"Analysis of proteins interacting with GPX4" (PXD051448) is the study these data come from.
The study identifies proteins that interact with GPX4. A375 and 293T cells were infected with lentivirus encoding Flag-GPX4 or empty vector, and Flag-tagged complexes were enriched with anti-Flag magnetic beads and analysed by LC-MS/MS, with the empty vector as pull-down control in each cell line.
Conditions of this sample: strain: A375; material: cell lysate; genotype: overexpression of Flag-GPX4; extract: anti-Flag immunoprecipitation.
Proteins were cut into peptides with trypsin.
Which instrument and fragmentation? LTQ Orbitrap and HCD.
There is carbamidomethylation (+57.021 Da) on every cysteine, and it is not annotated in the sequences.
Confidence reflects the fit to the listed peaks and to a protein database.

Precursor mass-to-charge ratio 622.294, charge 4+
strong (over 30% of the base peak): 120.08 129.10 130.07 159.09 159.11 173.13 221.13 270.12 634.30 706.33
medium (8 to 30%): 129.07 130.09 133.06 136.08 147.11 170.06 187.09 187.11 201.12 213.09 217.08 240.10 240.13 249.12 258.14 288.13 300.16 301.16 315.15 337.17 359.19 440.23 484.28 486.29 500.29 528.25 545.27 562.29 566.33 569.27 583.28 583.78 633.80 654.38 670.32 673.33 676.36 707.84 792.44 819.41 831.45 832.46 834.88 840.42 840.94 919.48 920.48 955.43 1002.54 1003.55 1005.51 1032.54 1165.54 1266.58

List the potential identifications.
KETWQQGNTFTCSVLHEGLHN (99%)

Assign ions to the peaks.
133.06 -> y(1) | 270.12 -> y(2) | 440.23 -> y(4) | 569.27 -> y(5) | 706.33 -> y(6) | 819.41 -> y(7) | 1005.51 -> y(9) | 1165.54 -> y(10) | 583.28 -> y(10)²⁺ | 633.80 -> y(11)²⁺ | 258.14 -> b(2) | 359.19 -> b(3) | 545.27 -> b(4) | 673.33 -> b(5) | 337.17 -> b(5)²⁺ | 834.88 -> y(15)-NH3²⁺ | 240.13 -> b(2)-H2O | 955.43 -> b(8)-NH3 | 300.16 -> int EGL | 120.08 -> F immonium | 159.09 -> W immonium | 583.78 -> y(10)²⁺ isotope | 634.30 -> y(11)²⁺ isotope

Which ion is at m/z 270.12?
Assignment for m/z 270.12: y(2), i.e. the last 2 residues (HN), charge 1+.

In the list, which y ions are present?
y1, y2, y4, y5, y6, y7, y9, y10 and y11.

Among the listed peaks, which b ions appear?
b2, b3, b4 and b5.

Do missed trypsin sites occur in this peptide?
1, C-terminal to K1.